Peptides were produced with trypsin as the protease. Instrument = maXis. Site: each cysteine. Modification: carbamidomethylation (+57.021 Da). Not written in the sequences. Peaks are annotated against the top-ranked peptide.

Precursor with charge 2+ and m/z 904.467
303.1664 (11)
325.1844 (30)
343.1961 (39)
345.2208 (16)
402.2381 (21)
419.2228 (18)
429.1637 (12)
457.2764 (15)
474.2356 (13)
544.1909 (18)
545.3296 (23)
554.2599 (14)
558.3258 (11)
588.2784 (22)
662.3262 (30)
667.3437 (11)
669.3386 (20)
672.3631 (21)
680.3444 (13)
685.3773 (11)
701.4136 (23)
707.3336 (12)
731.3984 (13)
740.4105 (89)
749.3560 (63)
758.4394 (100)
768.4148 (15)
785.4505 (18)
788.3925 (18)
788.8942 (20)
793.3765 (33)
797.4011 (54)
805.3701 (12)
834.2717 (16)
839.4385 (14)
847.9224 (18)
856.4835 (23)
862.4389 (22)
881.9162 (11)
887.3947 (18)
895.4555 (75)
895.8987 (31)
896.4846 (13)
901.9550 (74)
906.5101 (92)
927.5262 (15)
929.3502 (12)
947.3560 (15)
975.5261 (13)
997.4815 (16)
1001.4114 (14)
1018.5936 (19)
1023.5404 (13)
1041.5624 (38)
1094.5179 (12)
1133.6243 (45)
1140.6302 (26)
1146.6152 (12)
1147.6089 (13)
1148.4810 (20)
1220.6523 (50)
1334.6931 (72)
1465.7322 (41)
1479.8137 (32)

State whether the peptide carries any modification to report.
No reportable modification.

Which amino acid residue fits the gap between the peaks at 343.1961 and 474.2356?
The step is 131.0395; methionine (M) has residue mass 131.0405 and matches it.

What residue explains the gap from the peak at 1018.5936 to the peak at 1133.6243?
The gap is 115.0307, which matches aspartate (D), residue mass 115.0269.

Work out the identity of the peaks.
y5: 545.3296
y7 +GV: 701.4136
y8 +G: 758.4394
y10 +LF: 1018.5936
y11 +D: 1133.6243
y12 +S: 1220.6523
y13 +N: 1334.6931
y14 +M: 1465.7322
y15²⁺ +Q: 797.4011
y16²⁺ +T: 847.9224
b3 +LTQ: 343.1961
b4 +M: 474.2356
b5 +N: 588.2784
y15-H2O²⁺: 788.3925
y15-NH3²⁺: 788.8942
b3-H2O: 325.1844
parent-H2O²⁺: 895.4555

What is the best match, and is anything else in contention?
1. LTQMNSDLFGGVDAIVK - secure, 99%